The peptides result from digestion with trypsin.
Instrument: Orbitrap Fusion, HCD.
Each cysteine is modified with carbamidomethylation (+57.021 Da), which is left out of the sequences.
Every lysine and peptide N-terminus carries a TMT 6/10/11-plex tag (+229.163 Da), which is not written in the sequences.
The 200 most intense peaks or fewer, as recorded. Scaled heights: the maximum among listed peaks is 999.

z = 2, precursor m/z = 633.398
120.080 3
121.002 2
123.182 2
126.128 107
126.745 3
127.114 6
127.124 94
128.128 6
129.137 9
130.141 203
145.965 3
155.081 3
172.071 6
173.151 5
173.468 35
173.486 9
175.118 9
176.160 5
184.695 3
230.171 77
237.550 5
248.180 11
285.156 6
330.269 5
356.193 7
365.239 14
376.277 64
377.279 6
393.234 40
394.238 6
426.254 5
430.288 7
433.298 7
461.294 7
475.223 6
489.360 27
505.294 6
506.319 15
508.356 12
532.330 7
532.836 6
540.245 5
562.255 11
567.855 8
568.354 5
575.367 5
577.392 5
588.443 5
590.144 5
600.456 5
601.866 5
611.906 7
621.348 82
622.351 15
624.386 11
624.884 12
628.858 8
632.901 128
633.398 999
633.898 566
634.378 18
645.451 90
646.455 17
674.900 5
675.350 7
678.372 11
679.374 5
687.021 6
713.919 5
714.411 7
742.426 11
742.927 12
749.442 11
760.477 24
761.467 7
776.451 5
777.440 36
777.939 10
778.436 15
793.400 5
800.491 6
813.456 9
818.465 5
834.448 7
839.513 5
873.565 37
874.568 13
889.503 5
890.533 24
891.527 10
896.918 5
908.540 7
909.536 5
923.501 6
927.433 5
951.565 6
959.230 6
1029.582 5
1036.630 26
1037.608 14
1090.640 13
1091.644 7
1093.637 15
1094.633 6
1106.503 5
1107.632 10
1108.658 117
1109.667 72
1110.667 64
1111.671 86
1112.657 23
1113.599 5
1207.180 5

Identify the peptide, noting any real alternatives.
YLDGVIK
Reliability: high

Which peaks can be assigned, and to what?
{"633.398": "p^2", "633.898": "p^2 M+1", "130.141": "reporter", "126.128": "reporter", "127.124": "reporter", "645.451": "y4", "621.348": "b3", "230.171": "cleaved tag", "376.277": "y1", "393.234": "b1", "873.565": "y6", "777.440": "b5", "489.360": "y2", "760.477": "y5", "890.533": "b6", "646.455": "y4 M+1", "622.351": "b3 M+1", "506.319": "b2", "365.239": "a1", "874.568": "y6 M+1", "624.884": "p-NH3^2", "678.372": "b4", "749.442": "a5", "624.386": "p-H2O^2", "129.137": "reporter", "377.279": "y1 M+1", "394.238": "b1 M+1", "128.128": "reporter", "679.374": "b4 M+1"}